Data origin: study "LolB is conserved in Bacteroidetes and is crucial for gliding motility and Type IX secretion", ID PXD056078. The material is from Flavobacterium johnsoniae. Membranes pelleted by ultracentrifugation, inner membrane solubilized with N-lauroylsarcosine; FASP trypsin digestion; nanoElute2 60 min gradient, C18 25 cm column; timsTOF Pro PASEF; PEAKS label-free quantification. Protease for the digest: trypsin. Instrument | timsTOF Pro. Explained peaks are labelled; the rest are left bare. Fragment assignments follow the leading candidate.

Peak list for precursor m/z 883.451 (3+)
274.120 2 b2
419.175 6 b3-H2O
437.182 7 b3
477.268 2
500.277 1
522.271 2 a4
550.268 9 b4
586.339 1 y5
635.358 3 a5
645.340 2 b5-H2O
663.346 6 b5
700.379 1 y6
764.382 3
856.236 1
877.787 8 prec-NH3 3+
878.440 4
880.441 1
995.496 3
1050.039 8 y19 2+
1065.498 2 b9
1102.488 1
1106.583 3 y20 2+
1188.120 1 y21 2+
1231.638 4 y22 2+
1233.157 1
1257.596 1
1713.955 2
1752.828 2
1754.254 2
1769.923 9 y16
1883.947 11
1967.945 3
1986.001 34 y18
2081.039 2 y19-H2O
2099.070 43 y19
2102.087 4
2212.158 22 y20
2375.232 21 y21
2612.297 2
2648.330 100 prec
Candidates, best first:
#1 WSYILTDGENVIQTAEKNPISNR (confidence 90%)
Modified residues: none; Explained intensity: 86%; Backbone bonds with an ion: 9 of 22; Protein's organism: Flavobacterium johnsoniae; Precursor neutral mass: 2647.331 Da; Residues the ladder does not order: T6-D7, G8-E9, N10-K17, P19-R23